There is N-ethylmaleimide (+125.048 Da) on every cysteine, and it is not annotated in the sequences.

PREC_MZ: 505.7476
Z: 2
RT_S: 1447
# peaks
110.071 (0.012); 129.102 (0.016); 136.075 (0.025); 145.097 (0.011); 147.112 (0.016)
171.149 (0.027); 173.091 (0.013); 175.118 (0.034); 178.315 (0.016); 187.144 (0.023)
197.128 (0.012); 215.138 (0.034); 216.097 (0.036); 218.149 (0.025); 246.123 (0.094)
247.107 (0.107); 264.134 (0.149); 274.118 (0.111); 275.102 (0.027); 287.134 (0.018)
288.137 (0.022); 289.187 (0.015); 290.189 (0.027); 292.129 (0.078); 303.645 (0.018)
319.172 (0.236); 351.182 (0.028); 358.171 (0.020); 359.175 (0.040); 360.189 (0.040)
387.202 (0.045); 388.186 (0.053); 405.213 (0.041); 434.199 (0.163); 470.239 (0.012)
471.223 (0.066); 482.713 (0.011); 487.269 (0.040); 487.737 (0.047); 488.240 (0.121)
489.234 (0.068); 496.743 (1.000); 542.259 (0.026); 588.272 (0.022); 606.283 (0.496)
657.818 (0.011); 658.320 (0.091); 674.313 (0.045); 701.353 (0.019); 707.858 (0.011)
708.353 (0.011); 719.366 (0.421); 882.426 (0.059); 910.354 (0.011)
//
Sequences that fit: {"QYLTADGSR": "99%"}
PTMs: none
Precursor error: -2.2 ppm
Matched intensity: 77%
Bonds covered: 6 of 8
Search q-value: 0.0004
Observed mass: 1009.481 Da
Marked peaks: 496.74 = parent-H2O++ | 606.28 = y6+ | 719.37 = y7+ | 319.17 = y3+ | 434.20 = y4+ | 264.13 = a2+ | 274.12 = b2-H2O+ | 292.13 = b2+ | 489.23 = b4-NH3+ | 882.43 = y8+ | 388.19 = b3-NH3+ | 387.20 = b3-H2O+ | 674.31 = b6-H2O+ | 405.21 = b3+ | 360.19 = y7++ | 175.12 = y1+ | 215.14 = LT internal | 351.18 = y7-H2O++ | 275.10 = b2-NH3+ | 136.08 = Imm-Y | 187.14 = LT-CO internal | 588.27 = y6-H2O+ | 701.35 = y7-H2O+ | 303.65 = y6++ | 173.09 = TA internal | 197.13 = LT-H2O internal | 145.10 = TA-CO internal

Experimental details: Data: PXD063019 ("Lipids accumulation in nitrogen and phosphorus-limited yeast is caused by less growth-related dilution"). Species in the dataset: Yarrowia lipolytica and Rhodotorula toruloides. Experimental condition: strain: IFO0880; material: cells; method: label-free data-dependent acquisition, Orbitrap Fusion Lumos. Protein cleavage by trypsin. Fragmentation by HCD.